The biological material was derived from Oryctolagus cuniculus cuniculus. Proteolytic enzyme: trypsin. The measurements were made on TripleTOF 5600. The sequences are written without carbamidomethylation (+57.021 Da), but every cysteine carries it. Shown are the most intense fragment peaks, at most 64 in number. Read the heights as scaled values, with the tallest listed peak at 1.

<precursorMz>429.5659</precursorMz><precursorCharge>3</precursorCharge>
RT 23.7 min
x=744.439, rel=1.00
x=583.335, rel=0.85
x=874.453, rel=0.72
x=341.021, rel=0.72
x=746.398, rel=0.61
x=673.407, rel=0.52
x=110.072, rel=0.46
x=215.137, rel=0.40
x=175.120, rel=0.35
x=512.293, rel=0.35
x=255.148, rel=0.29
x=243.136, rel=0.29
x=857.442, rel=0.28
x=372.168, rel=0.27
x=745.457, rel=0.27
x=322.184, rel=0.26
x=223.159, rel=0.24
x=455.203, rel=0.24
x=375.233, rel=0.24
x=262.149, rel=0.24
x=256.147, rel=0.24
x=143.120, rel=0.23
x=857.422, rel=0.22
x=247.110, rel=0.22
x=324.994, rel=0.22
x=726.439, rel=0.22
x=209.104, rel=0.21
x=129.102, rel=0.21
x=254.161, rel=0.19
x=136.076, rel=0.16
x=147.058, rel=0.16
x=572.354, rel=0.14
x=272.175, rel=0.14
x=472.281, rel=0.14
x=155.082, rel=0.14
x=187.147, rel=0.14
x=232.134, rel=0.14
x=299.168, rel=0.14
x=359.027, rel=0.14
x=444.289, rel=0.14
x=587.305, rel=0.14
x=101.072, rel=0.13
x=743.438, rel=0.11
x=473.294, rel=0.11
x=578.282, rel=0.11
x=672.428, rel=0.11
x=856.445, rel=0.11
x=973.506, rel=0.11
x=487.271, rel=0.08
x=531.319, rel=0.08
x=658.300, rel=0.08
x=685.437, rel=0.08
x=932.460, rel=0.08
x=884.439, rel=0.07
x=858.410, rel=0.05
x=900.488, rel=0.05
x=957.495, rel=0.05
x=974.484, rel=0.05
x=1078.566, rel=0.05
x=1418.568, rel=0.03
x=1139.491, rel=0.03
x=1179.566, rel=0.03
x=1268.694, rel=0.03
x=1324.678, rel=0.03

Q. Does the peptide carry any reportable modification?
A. No modification to report.

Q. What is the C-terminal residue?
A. Arginine (R).

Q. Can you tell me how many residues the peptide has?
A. Its length is 11 residues.

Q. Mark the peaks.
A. y5 = 583.335 | y7 = 874.453 | y6 = 746.398 | H immonium = 110.072 | a2 = 215.137 | y1 = 175.120 | y4 = 512.293 | b2 = 243.136 | int. YAH = 372.168 | y3 = 375.233 | y2 = 262.149 | y7-NH3 = 857.422 | Y immonium = 136.076 | y10(2+) = 587.305 | Q immonium = 101.072 | y7-H2O = 856.445 | y8 = 973.506 | y8(2+) = 487.271

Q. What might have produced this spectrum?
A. LEAVQYAHISR
Confidence: 99%